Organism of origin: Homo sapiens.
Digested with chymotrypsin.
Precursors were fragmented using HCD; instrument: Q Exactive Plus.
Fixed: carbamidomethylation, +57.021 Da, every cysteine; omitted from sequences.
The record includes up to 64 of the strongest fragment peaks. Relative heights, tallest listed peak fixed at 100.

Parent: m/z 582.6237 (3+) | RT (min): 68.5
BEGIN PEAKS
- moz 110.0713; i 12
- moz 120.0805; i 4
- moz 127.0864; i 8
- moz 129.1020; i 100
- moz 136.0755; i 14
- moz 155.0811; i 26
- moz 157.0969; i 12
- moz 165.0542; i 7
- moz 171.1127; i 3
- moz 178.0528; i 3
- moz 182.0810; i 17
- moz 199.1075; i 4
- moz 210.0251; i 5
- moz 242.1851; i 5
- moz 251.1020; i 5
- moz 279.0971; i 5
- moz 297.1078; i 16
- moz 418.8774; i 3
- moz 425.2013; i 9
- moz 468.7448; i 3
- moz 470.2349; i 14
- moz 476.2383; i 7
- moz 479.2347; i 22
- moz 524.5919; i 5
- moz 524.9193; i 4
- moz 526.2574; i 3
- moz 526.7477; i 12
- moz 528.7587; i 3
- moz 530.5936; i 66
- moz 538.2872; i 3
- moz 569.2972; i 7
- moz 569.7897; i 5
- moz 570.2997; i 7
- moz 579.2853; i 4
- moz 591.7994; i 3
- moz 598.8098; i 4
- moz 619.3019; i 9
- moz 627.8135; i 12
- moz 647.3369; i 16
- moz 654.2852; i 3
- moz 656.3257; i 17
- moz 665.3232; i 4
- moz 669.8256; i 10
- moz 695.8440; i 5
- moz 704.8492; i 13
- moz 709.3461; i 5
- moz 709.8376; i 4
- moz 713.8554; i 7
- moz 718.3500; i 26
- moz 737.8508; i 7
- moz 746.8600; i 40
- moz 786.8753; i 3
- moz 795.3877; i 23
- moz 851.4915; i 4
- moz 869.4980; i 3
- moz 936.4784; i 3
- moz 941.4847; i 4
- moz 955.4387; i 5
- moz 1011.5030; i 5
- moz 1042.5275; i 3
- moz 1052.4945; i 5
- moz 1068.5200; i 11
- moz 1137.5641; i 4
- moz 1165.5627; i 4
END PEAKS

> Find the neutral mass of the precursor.
Applying (m/z − 1.00728) × 3 yields 1744.849 Da.

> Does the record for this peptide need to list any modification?
No, nothing to report.

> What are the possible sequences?
GVPGPTWDRGANLKDY
Assignment confidence: 99%

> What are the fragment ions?
127.0864  int(PG-CO)
129.1020  a2
136.0755  immonium Y
155.0811  int(PG)
157.0969  b2
171.1127  int(PT-CO)
182.0810  y1
199.1075  int(PT)
242.1851  int(LK)
279.0971  y2-H2O
297.1078  y2
425.2013  y3
468.7448  y8 2+
526.2574  y9 2+
530.5936  y14 3+
538.2872  y4
619.3019  y10 2+
654.2852  int(PGPTWD)
669.8256  y11 2+
709.3461  y12-H2O 2+
709.8376  y12-NH3 2+
718.3500  y12 2+
737.8508  y13-H2O 2+
746.8600  y13 2+
786.8753  y14-NH3 2+
795.3877  y14 2+
936.4784  y8